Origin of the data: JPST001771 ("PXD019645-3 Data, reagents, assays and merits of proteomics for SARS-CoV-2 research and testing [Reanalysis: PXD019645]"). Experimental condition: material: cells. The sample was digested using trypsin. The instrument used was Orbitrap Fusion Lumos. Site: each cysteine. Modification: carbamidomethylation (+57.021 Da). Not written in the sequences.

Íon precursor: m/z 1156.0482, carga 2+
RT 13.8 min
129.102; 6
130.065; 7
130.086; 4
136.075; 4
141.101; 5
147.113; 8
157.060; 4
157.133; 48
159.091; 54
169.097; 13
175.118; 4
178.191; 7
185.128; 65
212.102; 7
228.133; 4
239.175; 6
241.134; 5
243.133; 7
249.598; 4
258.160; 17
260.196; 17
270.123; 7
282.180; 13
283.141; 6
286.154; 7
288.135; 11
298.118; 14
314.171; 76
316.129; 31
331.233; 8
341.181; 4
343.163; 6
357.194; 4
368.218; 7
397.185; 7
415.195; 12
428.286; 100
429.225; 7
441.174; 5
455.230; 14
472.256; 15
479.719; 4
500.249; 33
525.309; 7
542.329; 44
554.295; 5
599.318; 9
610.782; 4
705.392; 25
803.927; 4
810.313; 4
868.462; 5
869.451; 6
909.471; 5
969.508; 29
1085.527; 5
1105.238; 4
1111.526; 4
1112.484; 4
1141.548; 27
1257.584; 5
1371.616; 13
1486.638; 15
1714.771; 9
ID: ALEWVGGIDNDGDTYYNPALK
ID confidence: 0.99
Next best: -
Mods: none | Elemental formula: C104H151N25O35 | Calculated monoisotopic mass: 2310.0804 Da | Share of listed intensity explained: 81% | Bonds covered: 13 of 20 | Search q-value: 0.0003 | Stretches of unproven order: A1-L2, G6-D11, G12-D13
Interpreted peaks:
129.102; 6 y1-H2O
130.065; 7 n/a
130.086; 4 y1-NH3
136.075; 4 Imm-Y
141.101; 5 internal PA-CO
147.113; 8 y1
157.060; 4 n/a
157.133; 48 a2
159.091; 54 Imm-W
169.097; 13 internal PA
175.118; 4 n/a
178.191; 7 n/a
185.128; 65 b2
212.102; 7 internal NP
228.133; 4 internal GGI
239.175; 6 n/a
241.134; 5 n/a
243.133; 7 internal LE
249.598; 4 n/a
258.160; 17 internal WV-CO
260.196; 17 y2
270.123; 7 n/a
282.180; 13 internal PAL
283.141; 6 internal NPA
286.154; 7 internal WV
288.135; 11 internal EW-CO
298.118; 14 internal EW-H2O
314.171; 76 b3
316.129; 31 internal EW
331.233; 8 y3
341.181; 4 n/a
343.163; 6 internal IDN
357.194; 4 n/a
368.218; 7 n/a
397.185; 7 internal EWV-H2O
415.195; 12 internal EWV
428.286; 100 y4
429.225; 7 n/a
441.174; 5 internal YYN
455.230; 14 n/a
472.256; 15 a4
479.719; 4 n/a
500.249; 33 b4
525.309; 7 n/a
542.329; 44 y5
554.295; 5 n/a
599.318; 9 b5
610.782; 4 n/a
705.392; 25 y6
803.927; 4 n/a
810.313; 4 n/a
868.462; 5 y7
869.451; 6 n/a
909.471; 5 n/a
969.508; 29 y8
1085.527; 5 n/a
1105.238; 4 n/a
1111.526; 4 y20-H2O++
1112.484; 4 n/a
1141.548; 27 y10
1257.584; 5 n/a
1371.616; 13 n/a
1486.638; 15 n/a
1714.771; 9 n/a